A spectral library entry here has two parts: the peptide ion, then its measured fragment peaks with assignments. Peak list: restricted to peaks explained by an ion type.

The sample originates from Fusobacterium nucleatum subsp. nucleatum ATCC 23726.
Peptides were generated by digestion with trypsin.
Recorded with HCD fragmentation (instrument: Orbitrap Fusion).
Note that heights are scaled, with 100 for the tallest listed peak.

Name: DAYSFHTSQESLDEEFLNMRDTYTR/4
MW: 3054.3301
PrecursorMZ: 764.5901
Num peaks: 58
159.076 63 a2
173.128 9 internal-SL-CO
175.119 23 y1
187.072 23 b2
201.123 9 internal-SL
216.098 8 internal-SQ
217.082 7 internal-ES
229.118 5 internal-LD
239.114 12 internal-HT
245.077 12 internal-DE
259.093 6 internal-EE
285.135 8 internal-FH
350.135 8 b3
354.157 6 internal-SFH-H2O
372.167 10 internal-SFH
374.121 11 internal-DEE
471.728 6 y7²⁺
473.214 5 internal-SFHT
528.749 7 y8²⁺
535.232 6 internal-YSFH
540.279 44 y4
566.225 5 b5-H2O
585.292 18 y9²⁺
655.308 10 y5
658.826 41 y10²⁺
714.342 6 y11-H2O²⁺
721.295 7 b6
723.347 46 y11²⁺
778.863 13 y12-H2O²⁺
779.365 17 y12-H2O²⁺ M+1
787.869 75 y12²⁺
822.344 9 b7
824.710 6 y20³⁺
836.376 7 y13-H2O²⁺
845.382 100 y13²⁺
901.924 27 y14²⁺
902.426 34 y14²⁺ M+1
909.381 5 b8
925.418 5 y7-NH3
936.436 9 y15-H2O²⁺
945.440 47 y15²⁺
1000.956 10 y16-H2O²⁺
1009.962 20 y16²⁺
1019.428 7 b9-H2O
1037.437 9 b9
1039.464 21 y8-NH3
1065.484 8 y17-NH3²⁺
1073.991 7 y17²⁺
1108.999 7 y18-NH3²⁺
1117.507 24 y18²⁺
1152.546 12 y9-NH3
1159.020 7 y19-H2O²⁺
1159.525 15 y19-NH3²⁺
1166.477 11 b10
1168.031 22 y19²⁺
1235.498 19 b11-H2O
1253.506 6 b11
1299.616 6 y10-NH3
Confidence: 99%

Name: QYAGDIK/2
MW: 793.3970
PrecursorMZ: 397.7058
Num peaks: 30
86.096 41 Imm-L/I
88.039 2 Imm-D
101.071 9 a1
101.107 3 Imm-K
129.066 19 internal-AG
129.102 77 y1-H2O
130.086 56 y1-NH3
136.076 67 Imm-Y
147.113 100 y1
207.113 5 internal-YA-CO
235.107 3 internal-YA
242.187 8 y2-H2O
243.171 2 y2-NH3
244.093 35 internal-AGD
260.197 62 y2
264.135 9 a2
274.119 24 b2-H2O
275.103 6 b2-NH3
292.130 2 b2
345.156 8 b3-H2O
346.140 3 b3-NH3
357.178 2 internal-AGDI
375.224 4 y3
402.178 14 b4-H2O
407.157 5 internal-YAGD
414.235 2 y4-H2O
432.246 14 y4
503.283 19 y5
517.205 33 b5-H2O
666.347 2 y6
Confidence: 99%

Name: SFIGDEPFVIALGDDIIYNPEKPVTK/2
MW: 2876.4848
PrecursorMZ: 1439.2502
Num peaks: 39
207.113 36 a2
235.108 36 b2
248.161 28 y2
286.140 32 internal-IGD
298.176 13 internal-PVT
302.099 12 internal-GDE
330.183 11 b3-H2O
341.146 14 internal-NPE
344.197 72 internal-PFV
348.193 11 b3
355.198 62 internal-PEK
401.168 16 internal-LGDD
415.184 15 internal-IGDE
426.272 9 y4-H2O
444.282 100 y4
457.282 19 internal-PFVI
469.241 19 internal-NPEK
473.239 13 internal-EPFV
502.230 19 b5-H2O
528.319 24 internal-PFVIA
551.319 12 internal-PEKPV
572.378 34 y5
621.290 10 a6
631.273 18 b6-H2O
649.285 14 b6
652.367 12 internal-PEKPVT
728.330 12 b7-H2O
798.474 99 y7
875.391 15 b8-H2O
893.405 14 b8
912.517 32 y8
992.475 18 b9
1075.580 23 y9
1188.660 14 y10
1301.747 10 y11
1416.769 10 y12
1588.826 28 y14
1701.905 13 y15
1772.942 21 y16
Confidence: 99%

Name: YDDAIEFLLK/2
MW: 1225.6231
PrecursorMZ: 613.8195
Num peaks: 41
120.081 8 Imm-F
129.103 10 y1-H2O
130.087 5 y1-NH3
136.076 100 Imm-Y
147.113 11 y1
157.134 7 internal-AI-CO
159.077 3 internal-DA-CO
185.129 6 internal-AI
187.072 3 internal-DA
199.181 5 internal-LL-CO
215.140 3 internal-IE-CO
227.176 2 internal-LL
231.062 2 internal-DD
233.165 3 internal-FL-CO
242.187 2 y2-H2O
243.135 7 internal-IE
249.124 2 internal-EF-CO
251.103 17 a2
260.198 11 y2
261.160 4 internal-FL
277.119 8 internal-EF
279.098 10 b2
300.156 5 internal-DAI
302.099 7 internal-DDA
314.172 4 internal-AIE
372.193 3 internal-IEF-H2O
373.282 7 y3
390.203 13 internal-IEF
394.125 15 b3
415.184 3 internal-DDAI
429.199 7 internal-DAIE
461.241 3 internal-AIEF
465.163 2 b4
503.288 4 internal-IEFL
520.350 10 y4
631.383 2 y5-H2O
649.393 10 y5
762.477 7 y6
833.514 5 y7
948.541 7 y8
1063.567 8 y9
Confidence: 99%